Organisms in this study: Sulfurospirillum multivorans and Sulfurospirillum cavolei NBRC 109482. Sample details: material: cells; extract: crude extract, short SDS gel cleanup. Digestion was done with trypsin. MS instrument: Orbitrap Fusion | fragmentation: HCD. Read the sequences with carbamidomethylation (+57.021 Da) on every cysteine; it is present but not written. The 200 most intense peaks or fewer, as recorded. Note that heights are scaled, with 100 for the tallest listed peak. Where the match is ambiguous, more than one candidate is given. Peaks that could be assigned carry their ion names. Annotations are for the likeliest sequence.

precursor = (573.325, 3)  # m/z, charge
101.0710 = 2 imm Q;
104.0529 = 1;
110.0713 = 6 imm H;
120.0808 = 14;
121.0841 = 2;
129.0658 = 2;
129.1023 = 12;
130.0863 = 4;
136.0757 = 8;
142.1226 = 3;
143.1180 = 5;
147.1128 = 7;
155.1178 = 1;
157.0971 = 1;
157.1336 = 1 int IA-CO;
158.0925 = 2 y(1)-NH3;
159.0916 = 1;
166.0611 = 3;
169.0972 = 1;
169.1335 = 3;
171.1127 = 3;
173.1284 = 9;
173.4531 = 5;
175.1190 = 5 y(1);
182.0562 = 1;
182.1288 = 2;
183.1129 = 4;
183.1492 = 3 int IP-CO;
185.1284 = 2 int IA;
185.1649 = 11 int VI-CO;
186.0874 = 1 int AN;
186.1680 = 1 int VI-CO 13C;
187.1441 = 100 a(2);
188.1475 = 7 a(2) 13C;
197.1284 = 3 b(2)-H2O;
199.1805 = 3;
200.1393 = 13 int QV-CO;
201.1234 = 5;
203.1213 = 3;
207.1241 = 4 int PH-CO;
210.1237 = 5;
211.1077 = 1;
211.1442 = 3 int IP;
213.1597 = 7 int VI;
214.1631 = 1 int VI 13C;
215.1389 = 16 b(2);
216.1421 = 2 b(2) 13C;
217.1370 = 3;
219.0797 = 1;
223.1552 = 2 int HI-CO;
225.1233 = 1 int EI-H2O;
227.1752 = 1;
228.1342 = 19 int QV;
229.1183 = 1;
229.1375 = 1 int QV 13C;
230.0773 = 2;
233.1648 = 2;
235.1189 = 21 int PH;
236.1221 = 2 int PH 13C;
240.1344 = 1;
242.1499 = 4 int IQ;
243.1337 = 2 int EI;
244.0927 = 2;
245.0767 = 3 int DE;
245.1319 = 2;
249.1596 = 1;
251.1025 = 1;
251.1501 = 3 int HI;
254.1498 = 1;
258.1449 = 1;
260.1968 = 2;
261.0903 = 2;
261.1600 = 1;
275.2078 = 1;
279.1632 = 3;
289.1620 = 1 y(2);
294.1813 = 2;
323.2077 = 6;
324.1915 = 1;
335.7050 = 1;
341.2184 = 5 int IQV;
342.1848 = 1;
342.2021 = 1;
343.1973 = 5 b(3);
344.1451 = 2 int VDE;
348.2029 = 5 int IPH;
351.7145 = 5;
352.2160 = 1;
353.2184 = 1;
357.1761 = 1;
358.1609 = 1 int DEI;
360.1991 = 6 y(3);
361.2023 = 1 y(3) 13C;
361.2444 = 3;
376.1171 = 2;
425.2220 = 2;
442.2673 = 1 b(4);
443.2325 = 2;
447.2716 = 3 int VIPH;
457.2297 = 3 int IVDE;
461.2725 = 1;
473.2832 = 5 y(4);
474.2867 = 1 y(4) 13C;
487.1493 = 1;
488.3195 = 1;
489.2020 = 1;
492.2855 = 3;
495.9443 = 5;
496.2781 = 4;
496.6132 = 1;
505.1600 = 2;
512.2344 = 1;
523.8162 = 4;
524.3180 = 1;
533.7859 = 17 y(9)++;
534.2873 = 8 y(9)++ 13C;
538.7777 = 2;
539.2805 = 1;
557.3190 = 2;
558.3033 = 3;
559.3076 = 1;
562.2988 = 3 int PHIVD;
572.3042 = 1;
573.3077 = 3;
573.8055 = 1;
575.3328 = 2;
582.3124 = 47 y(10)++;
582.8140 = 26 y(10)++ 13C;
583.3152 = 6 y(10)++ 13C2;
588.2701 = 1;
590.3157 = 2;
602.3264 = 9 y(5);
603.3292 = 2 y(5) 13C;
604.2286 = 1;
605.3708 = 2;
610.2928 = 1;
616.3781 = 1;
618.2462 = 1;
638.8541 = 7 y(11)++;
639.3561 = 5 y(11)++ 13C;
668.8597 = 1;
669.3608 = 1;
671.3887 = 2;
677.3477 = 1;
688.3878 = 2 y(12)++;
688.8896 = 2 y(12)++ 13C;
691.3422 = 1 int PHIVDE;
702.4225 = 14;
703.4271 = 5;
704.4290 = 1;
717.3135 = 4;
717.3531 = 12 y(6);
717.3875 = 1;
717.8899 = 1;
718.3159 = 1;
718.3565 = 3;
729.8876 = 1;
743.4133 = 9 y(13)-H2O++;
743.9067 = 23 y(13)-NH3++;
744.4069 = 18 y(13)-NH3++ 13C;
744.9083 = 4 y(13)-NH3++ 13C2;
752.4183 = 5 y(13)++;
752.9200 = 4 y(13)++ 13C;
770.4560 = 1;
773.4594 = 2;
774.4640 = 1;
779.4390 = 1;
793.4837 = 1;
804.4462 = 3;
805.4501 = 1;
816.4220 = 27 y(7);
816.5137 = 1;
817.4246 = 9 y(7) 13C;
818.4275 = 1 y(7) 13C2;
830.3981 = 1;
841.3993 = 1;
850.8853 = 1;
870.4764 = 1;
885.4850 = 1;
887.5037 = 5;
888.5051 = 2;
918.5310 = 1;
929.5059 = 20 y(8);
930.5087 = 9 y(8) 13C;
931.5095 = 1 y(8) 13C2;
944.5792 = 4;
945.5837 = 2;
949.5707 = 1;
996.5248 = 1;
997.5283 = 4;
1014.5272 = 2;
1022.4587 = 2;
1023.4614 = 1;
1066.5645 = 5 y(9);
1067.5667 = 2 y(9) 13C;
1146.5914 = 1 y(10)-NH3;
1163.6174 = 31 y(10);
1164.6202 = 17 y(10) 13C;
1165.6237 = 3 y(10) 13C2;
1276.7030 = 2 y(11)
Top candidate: TIQVIPHIVDEIANR
Match probability: 99%
Modified residues: none
Monoisotopic mass: 1716.9523 Da
Explained intensity: 68%
Cleavages seen: 13 of 14
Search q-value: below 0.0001
From protein: CTP synthase (pyrG, A0AA86E141)
Residues: 115-129
Protein's organism: Sulfurospirillum multivorans
Stretches of unproven order: T1-I2